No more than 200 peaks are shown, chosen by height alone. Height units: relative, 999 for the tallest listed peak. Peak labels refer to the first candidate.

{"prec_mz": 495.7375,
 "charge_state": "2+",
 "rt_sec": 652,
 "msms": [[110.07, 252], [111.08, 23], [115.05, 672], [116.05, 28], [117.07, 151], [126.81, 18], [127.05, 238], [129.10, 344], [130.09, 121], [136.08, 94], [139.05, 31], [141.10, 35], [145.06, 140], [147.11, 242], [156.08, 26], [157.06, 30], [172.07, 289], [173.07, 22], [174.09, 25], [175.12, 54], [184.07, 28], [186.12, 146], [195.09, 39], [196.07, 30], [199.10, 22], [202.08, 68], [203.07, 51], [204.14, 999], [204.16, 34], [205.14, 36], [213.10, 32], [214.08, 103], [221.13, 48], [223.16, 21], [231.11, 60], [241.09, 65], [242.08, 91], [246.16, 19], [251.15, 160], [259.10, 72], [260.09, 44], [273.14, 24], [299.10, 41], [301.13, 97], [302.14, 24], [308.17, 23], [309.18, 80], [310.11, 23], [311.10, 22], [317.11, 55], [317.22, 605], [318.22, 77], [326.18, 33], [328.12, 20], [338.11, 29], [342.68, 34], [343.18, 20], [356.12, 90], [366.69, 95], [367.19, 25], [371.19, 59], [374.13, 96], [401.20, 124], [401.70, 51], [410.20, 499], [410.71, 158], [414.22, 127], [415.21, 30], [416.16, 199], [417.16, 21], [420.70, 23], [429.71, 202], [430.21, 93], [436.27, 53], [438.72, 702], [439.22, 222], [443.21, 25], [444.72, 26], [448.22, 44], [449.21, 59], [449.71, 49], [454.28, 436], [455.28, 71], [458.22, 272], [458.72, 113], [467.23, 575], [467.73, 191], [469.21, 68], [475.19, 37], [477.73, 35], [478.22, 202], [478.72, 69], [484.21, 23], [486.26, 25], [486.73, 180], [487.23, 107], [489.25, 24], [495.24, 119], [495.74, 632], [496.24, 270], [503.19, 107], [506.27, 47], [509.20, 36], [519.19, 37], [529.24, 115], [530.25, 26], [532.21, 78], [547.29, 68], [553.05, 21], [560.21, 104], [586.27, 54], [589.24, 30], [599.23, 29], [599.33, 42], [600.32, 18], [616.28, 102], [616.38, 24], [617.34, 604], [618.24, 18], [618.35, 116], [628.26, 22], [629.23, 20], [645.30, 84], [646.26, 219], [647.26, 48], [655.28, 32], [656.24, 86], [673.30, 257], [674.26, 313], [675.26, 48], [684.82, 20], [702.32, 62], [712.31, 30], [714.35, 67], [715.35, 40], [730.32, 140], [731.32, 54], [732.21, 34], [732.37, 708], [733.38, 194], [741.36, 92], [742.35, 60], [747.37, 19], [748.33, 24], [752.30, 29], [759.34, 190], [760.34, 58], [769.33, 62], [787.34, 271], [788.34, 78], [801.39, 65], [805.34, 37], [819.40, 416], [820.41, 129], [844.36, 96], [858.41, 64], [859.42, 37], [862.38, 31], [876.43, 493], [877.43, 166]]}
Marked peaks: y1 = 147.11, y2 = 204.14, y3 = 317.22, y4 = 454.28, y5 = 617.34, y5(2+) = 309.18, y6 = 732.37, y6(2+) = 366.69, y7 = 819.40, y7(2+) = 410.20, y8 = 876.43, y8(2+) = 438.72, y9(2+) = 467.23, b2 = 115.05, b3 = 172.07, b4 = 259.10, b5 = 374.13, b7 = 674.26, b8 = 787.34, b9 = 844.36, y1-H2O = 129.10, y1-NH3 = 130.09, y2-H2O = 186.12, y4-H2O = 436.27, y5-NH3 = 600.32, y6-H2O = 714.35, y7-H2O = 801.39, y7-H2O(2+) = 401.20, y8-H2O = 858.41, y8-H2O(2+) = 429.71, y9-H2O(2+) = 458.22, b4-H2O = 241.09, b5-H2O = 356.12, b6-H2O = 519.19, b7-H2O = 656.24, b8-H2O = 769.33, a4 = 231.11, a7 = 646.26, a8 = 759.34, parent-H2O(2+) = 486.73, parent(2+) = 495.74, internal-GS-CO = 117.07, internal-GS-H2O = 127.05, internal-GS = 145.06, internal-GGS-H2O = 184.07, internal-GGS = 202.08, internal-SD = 203.07, internal-HL-CO = 223.16, internal-GSD-H2O = 242.08, internal-HL = 251.15, internal-GSD = 260.09, internal-YH-CO = 273.14, internal-YH = 301.13, internal-HLG = 308.17, internal-GGSD = 317.11, internal-YHL = 414.22, internal-DYH = 416.16, internal-SDYH = 503.19, internal-DYHL = 529.24, imm. H = 110.07, imm. Y = 136.08, imm. H 13C = 111.08, b2 13C = 116.05, b3 13C = 173.07, y2 13C = 205.14, internal-YH 13C = 302.14, y3 13C = 318.22, y6(2+) 13C = 367.19, y7(2+) 13C = 410.71, internal-DYH 13C = 417.16, y8-H2O(2+) 13C = 430.21, y8(2+) 13C = 439.22, y4 13C = 455.28, y9-H2O(2+) 13C = 458.72, y9(2+) 13C = 467.73, parent-H2O(2+) 13C = 487.23, parent(2+) 13C = 496.24, internal-DYHL 13C = 530.25, y5 13C = 618.35, a7 13C = 647.26, y6-H2O 13C = 715.35, y6 13C = 733.38, a8 13C = 760.34, b8 13C = 788.34, y7 13C = 820.41, y8-H2O 13C = 859.42, y8 13C = 877.43
Top candidate: GGGSDYHLGK - firm, 99%
Modifications: none
Formula: C42H63N13O15
Calculated monoisotopic mass: 989.4567 Da
Precursor mass error: +3.8 ppm
Backbone bonds with an ion: 9 of 9
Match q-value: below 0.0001
Source protein: L-aspartate oxidase (nadB, A0A4P6HL14)
Residues: 109-118
Precursor neutral mass: 989.460 Da
Likely co-fragmented peptide: TFGHVTGDR [z=2] - y1 = 175.12, b4 = 443.21, y4 = 448.22, y5 = 547.29, y7 = 741.36

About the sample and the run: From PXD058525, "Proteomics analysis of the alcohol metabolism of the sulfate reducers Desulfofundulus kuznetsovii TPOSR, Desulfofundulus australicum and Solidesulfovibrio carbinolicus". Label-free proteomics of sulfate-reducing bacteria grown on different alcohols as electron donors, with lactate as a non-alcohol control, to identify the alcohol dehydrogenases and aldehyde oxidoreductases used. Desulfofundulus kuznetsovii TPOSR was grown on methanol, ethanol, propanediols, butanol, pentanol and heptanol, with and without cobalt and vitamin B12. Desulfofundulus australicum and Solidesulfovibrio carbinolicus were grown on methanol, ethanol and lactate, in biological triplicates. Experimental condition: material: cells; genotype: wild type; treatment: electron donor: methanol; dose: 20 mM; medium: sulfate basal medium with cobalt and vitamin B12; time: mid-exponential phase. The digestion used trypsin. Peptides were fragmented with HCD and the spectra were recorded on Orbitrap Exploris 480.